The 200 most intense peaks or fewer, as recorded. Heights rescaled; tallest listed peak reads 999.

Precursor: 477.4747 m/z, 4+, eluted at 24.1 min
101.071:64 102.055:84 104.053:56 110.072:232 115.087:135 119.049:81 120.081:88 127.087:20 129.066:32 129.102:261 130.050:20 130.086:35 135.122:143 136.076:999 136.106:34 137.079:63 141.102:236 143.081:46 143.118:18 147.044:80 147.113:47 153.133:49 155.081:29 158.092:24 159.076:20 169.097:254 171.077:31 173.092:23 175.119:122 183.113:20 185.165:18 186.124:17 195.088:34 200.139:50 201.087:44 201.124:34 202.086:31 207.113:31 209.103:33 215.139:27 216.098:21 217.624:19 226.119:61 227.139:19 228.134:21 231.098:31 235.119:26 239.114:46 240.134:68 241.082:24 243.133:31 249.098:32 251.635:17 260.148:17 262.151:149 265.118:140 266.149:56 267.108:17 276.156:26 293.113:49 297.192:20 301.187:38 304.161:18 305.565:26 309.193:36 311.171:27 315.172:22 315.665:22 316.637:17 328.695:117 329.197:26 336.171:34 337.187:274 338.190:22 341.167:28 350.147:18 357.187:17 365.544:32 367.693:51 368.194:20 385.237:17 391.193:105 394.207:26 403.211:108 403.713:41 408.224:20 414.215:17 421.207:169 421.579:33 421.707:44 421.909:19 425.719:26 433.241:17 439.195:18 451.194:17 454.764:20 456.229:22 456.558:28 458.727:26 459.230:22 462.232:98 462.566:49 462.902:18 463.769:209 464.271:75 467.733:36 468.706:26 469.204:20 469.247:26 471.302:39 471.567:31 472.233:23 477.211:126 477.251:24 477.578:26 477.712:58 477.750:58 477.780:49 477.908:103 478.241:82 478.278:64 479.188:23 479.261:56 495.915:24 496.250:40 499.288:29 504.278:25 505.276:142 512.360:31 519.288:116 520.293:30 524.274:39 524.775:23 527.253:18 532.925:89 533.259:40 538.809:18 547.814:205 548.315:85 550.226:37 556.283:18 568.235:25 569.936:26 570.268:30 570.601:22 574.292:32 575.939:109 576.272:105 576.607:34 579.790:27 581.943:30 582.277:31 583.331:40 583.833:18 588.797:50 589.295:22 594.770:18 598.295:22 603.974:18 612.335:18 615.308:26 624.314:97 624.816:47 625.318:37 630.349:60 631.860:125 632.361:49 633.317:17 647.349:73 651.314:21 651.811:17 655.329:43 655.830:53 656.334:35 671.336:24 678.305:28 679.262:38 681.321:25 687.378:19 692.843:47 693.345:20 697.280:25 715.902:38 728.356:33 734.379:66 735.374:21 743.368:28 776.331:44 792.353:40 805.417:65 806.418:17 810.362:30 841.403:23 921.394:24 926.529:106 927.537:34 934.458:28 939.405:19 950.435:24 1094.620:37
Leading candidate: YEETHAELEASQKESR
Confidence: 99%
Elemental formula: C79H123N23O32 | Error: -0.4 ppm | Share of listed intensity explained: 33% | Cleavages seen: 15 of 15 | Protein match: Myosin-1 (Myh1, Q5SX40) | Location: 1467-1482
Fragment ions:
* 101.07 = Imm-Q
* 102.06 = Imm-E
* 110.07 = Imm-H
* 136.08 = Imm-Y
* 137.08 = Imm-Y isotope
* 158.09 = y(1)-NH3
* 175.12 = y(1)
* 251.64 = y(4)-NH3(2+)
* 260.15 = y(4)(2+)
* 262.15 = y(2)
* 265.12 = a(2)
* 293.11 = b(2)
* 315.17 = y(5)-H2O(2+)
* 315.67 = y(5)-NH3(2+)
* 367.69 = y(6)(2+)
* 368.19 = y(6)(2+) isotope
* 391.19 = y(3)
* 394.21 = y(7)-H2O(2+)
* 403.21 = y(7)(2+)
* 403.71 = y(7)(2+) isotope
* 439.20 = internal ETHA
* 458.73 = y(8)-H2O(2+)
* 459.23 = y(8)-H2O(2+) isotope
* 462.23 = y(12)(3+)
* 462.57 = y(12)(3+) isotope
* 462.90 = y(12)(3+) 2nd isotope
* 467.73 = y(8)(2+)
* 495.92 = y(13)(3+)
* 496.25 = y(13)(3+) isotope
* 519.29 = y(4)
* 520.29 = y(4) isotope
* 524.27 = y(9)(2+)
* 524.78 = y(9)(2+) isotope
* 579.79 = y(10)-H2O(2+)
* 581.94 = y(15)(3+)
* 582.28 = y(15)(3+) isotope
* 588.80 = y(10)(2+)
* 589.30 = y(10)(2+) isotope
* 615.31 = y(11)-H2O(2+)
* 624.31 = y(11)(2+)
* 624.82 = y(11)(2+) isotope
* 625.32 = y(11)(2+) 2nd isotope
* 647.35 = y(5)
* 692.84 = y(12)(2+)
* 693.35 = y(12)(2+) isotope
* 734.38 = y(6)
* 743.37 = y(13)(2+)
* 805.42 = y(7)
* 806.42 = y(7) isotope
* 934.46 = y(8)

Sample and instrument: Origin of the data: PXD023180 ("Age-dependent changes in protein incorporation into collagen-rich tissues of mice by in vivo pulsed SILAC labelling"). Material from Mus musculus was analysed. Sample conditions: treatment: pulsed SILAC heavy lysine diet. Proteolysis was carried out with trypsin. Fragmentation technique: HCD.